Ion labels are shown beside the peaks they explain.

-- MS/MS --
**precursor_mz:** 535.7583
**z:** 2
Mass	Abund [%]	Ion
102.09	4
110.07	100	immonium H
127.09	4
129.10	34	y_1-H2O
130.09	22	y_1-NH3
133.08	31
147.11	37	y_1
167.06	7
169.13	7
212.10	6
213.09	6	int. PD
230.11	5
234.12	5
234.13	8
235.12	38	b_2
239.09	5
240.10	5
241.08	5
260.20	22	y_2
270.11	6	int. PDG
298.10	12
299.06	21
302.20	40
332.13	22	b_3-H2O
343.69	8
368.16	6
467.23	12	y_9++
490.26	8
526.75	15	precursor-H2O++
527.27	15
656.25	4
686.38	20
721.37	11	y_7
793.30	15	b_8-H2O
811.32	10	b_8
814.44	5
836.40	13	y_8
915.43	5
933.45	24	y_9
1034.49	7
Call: HPDGSTSELK - confident
Chemical formula: C44H71N13O18
Precursor mass error: -1.8 ppm
Intensity explained: 62%
Bond coverage: 5 of 9
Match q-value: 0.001
Neutral mass: 1069.502 Da

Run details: Digestion was done with trypsin. The instrument was Q Exactive. Fragments with a clear isotope pattern were recalculated as singly charged ions.